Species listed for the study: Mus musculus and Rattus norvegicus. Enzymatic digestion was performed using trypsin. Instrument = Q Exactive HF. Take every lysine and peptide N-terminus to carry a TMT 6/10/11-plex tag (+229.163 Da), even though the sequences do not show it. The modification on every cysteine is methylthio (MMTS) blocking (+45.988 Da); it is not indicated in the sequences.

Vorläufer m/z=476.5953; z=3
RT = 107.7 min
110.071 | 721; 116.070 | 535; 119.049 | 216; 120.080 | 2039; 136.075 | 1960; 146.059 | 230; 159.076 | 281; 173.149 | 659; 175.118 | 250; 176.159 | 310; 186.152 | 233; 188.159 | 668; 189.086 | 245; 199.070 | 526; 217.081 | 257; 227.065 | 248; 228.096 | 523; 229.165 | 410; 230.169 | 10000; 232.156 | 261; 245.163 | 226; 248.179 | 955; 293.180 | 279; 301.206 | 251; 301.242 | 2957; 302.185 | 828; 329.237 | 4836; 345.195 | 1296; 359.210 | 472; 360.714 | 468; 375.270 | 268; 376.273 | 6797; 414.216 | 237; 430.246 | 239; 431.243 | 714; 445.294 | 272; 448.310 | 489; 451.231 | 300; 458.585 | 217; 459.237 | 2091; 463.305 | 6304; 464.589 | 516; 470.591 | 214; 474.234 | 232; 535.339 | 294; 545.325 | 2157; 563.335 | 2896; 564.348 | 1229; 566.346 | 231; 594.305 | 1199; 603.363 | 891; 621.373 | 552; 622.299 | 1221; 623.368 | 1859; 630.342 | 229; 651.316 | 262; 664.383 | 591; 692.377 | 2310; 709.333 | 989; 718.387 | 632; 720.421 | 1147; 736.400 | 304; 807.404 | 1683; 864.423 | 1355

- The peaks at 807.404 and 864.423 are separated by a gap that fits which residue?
  It works out to 57.019, which fits glycine (G) (residue mass 57.021).

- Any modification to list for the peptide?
  No reportable modification.

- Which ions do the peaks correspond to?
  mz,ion
376.273,y1 +K
463.305,y2 +S
232.156,y2^2
564.348,y3 +T
621.373,y4 +G
736.400,y5 +D
329.237,b1 +V
563.335,b3 +FS
692.377,b4 +E
807.404,b5 +D
864.423,b6 +G
445.294,y2-18
603.363,y4-18
302.185,y4-18^2
718.387,y5-18
545.325,b3-18
301.242,a1
448.310,a2
535.339,a3
664.383,a4
470.591,precursor-18^3
159.076,int GT
189.086,int TS
199.070,int SE-18
217.081,int SE
120.080,imm. F
230.169,cleaved tag

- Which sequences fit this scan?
  1. VFSEDGTSK: very high, 99%

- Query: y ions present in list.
  y1, y2, y3, y4 and y5.

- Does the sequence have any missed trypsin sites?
  There are none.

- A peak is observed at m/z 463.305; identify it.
  That peak, m/z 463.305, is y2: the last 2 residues (SK), charge 1+.

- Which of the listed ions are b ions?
  b1, b3, b4, b5 and b6.